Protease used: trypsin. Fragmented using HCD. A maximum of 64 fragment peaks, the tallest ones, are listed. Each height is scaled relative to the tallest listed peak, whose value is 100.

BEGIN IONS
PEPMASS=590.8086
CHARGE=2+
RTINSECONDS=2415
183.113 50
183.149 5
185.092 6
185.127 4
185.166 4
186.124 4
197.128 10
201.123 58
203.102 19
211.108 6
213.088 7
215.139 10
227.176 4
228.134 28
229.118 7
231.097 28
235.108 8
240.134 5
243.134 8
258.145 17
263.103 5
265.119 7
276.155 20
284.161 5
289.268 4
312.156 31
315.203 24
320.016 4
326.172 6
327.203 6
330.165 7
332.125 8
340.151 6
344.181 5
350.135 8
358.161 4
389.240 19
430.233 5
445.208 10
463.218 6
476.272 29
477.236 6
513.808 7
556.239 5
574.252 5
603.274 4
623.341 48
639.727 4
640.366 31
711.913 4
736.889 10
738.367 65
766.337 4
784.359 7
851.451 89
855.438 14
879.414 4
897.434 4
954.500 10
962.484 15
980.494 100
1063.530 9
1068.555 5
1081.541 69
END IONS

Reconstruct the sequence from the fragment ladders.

The 2+ precursor ion, m/z 590.8086, has neutral mass 1179.603 Da.

y-ion ladder, read starting at the C-terminus, from H2O plus a proton (19.018):
y2 276.155: +257.137 = possibly E + K, or R + T (order not shown)
y3 389.240: +113.085 = L/I
y4 476.272: +87.032 = S
y5 623.341: +147.069 = F
y6 738.367: +115.026 = D
y7 851.451: +113.084 = L/I
y8 980.494: +129.043 = E
y9 1081.541: +101.047 = T
From the final y ion to the full peptide (MH+): 99.07 = V

b ions, from the N-terminus, starting at a proton (1.007):
b2 201.123: +200.116 = possibly L/I + S, or T + V (order not shown)
b3 330.165: +129.042 = E

These singly charged ions give only part of the sequence: VTELDFSL[257.137 Da]. Leu and Ile weigh the same, so both are written L.

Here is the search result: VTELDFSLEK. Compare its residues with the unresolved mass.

257.137 = EK (calculated 257.138)
Total: 1179.602 Da calculated, 1179.603 Da from the precursor.

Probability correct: 99%
Peaks accounted for: y2 (276.155), y3 (389.240), y4 (476.272), y5 (623.341), y6 (738.367), y7 (851.451), y8 (980.494), y9 (1081.541), b2 (201.123), b3 (330.165), y2-H2O (258.145), y8-H2O (962.484), y9-H2O (1063.530), b2-H2O (183.113), b3-H2O (312.156), internal-TE-CO (203.102), internal-TE-H2O (213.088), internal-EL-CO (215.139), internal-LD (229.118), internal-TE (231.097), internal-FS (235.108), internal-EL (243.134), internal-DF (263.103), internal-TEL-H2O (326.172), internal-DFS-H2O (332.125), internal-ELD-H2O (340.151), internal-TEL (344.181), internal-DFS (350.135), internal-ELD (358.161), internal-LDFS (463.218), internal-FSLE (477.236)